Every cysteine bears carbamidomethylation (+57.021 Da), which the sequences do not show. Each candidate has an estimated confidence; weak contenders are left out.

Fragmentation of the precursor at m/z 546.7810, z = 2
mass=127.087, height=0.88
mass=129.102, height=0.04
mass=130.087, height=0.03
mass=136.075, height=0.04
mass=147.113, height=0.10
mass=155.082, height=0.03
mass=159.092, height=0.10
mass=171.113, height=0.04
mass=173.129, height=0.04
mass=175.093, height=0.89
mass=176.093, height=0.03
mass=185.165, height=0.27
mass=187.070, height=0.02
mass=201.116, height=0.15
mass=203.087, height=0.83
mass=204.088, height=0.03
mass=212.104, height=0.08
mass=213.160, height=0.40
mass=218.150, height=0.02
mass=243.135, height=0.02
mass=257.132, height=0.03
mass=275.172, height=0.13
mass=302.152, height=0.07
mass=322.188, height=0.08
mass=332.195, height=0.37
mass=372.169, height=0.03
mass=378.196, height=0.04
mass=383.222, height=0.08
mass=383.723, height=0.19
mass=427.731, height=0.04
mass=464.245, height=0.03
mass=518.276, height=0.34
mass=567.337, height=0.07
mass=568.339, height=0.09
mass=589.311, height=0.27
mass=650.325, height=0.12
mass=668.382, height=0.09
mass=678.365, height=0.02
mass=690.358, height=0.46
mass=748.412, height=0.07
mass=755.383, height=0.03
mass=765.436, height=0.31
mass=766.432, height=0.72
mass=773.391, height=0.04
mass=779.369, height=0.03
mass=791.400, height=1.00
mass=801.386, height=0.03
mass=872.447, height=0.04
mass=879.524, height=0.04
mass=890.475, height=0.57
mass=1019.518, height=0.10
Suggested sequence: AMVTTAWGGAK (0.99)
Monoisotopic mass: 1091.5434 Da
Precursor error: +3.7 ppm
Explained intensity: 55%
Protein: GTPase Era (era, Q57E79)
Measured neutral mass: 1091.547 Da
Order not fixed by the main ion series: A1-M2
Peak labels: 147.113 y1 +K | 218.150 y2 +A | 275.172 y3 +G | 332.195 y4 +G | 518.276 y5 +W | 589.311 y6 +A | 690.358 y7 +T | 791.400 y8 +T | 890.475 y9 +V | 203.087 b2 +AM | 302.152 b3 +V | 129.102 y1-H2O | 130.087 y1-NH3 | 773.391 y8-H2O | 175.093 a2 | 372.169 internal AWGG | 159.092 immonium W

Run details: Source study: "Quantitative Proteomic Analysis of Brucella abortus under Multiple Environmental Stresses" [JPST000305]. The sample derives from Brucella abortus. Sample details: strain: 104-M; material: cells. Proteins were proteolysed with trypsin. Data were collected on Q Exactive.